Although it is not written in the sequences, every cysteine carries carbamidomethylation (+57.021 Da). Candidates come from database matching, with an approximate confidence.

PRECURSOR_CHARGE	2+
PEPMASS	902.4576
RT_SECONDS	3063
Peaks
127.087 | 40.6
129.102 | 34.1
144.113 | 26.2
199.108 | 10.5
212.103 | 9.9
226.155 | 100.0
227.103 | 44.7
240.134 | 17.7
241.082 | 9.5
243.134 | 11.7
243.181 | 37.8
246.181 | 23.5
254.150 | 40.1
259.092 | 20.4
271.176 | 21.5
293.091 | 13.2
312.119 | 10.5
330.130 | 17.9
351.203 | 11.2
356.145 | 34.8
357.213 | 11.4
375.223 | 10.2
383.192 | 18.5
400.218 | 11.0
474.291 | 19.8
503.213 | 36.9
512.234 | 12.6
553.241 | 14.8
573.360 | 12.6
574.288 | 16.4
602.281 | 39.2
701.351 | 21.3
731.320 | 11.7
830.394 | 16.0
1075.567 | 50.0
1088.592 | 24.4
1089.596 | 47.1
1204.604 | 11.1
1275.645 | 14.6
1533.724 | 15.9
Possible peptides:
  [Carbamyl]-KVEEAEPEEFVVEKV (high, 99%)
Modifications: carbamylation on the N-terminus; Elemental formula: C80H126N18O29; Bonds covered: 9 of 14; Protein: Chromobox protein homolog 3 (CBX3, Q13185); Location: 21-35; Organism: Homo sapiens; Precursor neutral mass: 1802.901 Da; Order not shown by the fragments: K1-V2, P7-F10, K14-V15
Annotated peaks: 246.181 y2 | 375.223 y3 | 474.291 y4 | 573.360 y5 | 1075.567 y9 | 1204.604 y10 | 1275.645 y11 | 1533.724 y13 | 271.176 b2 | 400.218 b3 | 357.213 y3-H2O | 254.150 b2-NH3 | 383.192 b3-NH3 | 512.234 b4-NH3 | 144.113 a1 | 243.181 a2 | 312.119 int(EEA-H2O) | 330.130 int(EEA) | 356.145 int(EPE) | 503.213 int(PEEF) | 602.281 int(PEEFV) | 701.351 int(PEEFVV)

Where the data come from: Species sampled: Homo sapiens. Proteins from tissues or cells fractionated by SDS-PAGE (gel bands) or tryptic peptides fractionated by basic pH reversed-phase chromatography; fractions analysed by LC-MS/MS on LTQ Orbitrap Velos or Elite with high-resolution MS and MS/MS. Recorded for this sample: clinical group: histologically normal; time: adult; material: monocytes; extract: basic reversed-phase peptide fractionation; method: basic reversed-phase fractionation, LTQ Orbitrap Elite; fraction: 10. Fragment ions were generated by HCD.